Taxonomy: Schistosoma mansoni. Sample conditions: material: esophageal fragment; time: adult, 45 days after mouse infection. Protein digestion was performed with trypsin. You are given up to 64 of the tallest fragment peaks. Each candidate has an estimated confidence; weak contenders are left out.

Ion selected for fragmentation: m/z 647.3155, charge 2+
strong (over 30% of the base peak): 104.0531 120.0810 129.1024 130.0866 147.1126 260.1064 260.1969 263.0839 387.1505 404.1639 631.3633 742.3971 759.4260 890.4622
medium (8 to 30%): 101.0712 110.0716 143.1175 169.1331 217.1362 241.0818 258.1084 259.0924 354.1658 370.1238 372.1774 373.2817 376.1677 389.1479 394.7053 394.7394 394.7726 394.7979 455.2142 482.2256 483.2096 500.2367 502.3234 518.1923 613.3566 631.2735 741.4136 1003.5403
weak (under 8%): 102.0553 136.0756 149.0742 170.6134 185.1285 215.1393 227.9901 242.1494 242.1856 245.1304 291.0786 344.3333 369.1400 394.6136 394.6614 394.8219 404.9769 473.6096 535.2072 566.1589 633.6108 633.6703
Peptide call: C(+39.99)FLMQEEIIK
Est. probability: 0.75
Peak labels: y1 147.1126; y2 260.1969; y3 373.2817; y4 502.3234; y5 631.3633; y6 759.4260; y7 890.4622; y8 1003.5403; b2 291.0786; b3 404.1639; b4 535.2072; y1-H2O 129.1024; y1-NH3 130.0866; y2-H2O 242.1856; y5-H2O 613.3566; y6-H2O 741.4136; y6-NH3 742.3971; a2 263.0839; a3 376.1677; internal LM-CO 217.1362; internal EE-H2O 241.0818; internal LM 245.1304; internal QE 258.1084; internal EE 259.0924; internal MQ 260.1064; internal EEI-H2O 354.1658; internal QEE-H2O 369.1400; internal EEI 372.1774; internal QEE 387.1505; internal MQE 389.1479; internal QEEI 500.2367; internal MQEE 518.1923; immonium Q 101.0712; immonium E 102.0553; immonium M 104.0531; immonium F 120.0810